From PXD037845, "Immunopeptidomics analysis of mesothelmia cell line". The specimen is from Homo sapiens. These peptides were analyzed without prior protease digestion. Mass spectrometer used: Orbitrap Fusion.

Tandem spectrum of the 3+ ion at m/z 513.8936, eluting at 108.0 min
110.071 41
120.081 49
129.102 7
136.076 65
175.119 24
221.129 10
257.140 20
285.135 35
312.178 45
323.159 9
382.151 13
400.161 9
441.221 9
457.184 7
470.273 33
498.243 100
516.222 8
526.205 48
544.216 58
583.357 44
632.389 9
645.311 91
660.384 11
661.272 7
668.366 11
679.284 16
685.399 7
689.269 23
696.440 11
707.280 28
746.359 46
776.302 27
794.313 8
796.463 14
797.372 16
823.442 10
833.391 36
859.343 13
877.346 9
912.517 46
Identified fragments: {"y1": 175.119, "y2": 312.178, "y3": 441.221, "y4": 498.243, "y5": 645.311, "y5^2": 323.159, "y6": 746.359, "y7": 833.391, "b2": 285.135, "b3": 400.161, "b4": 457.184, "b5": 544.216, "b6": 707.280, "b7": 794.313, "b3-H2O": 382.151, "b5-H2O": 526.205, "b6-H2O": 689.269, "b7-H2O": 776.302, "b8-H2O": 877.346, "a2": 257.140, "a5": 516.222, "a6": 679.284, "imm(H)": 110.071, "imm(F)": 120.081, "imm(Y)": 136.076}
Proposed sequence: HFDGSYSTFGEHR (secure)
Modifications: none
Mass error: +3.3 ppm
Bond coverage: 11 of 12
Source protein: Alpha-2-macroglobulin (A2M, Q7SIH1)
Organism: Bos taurus
Observed mass: 1538.659 Da
Order not fixed by the main ion series: H1-F2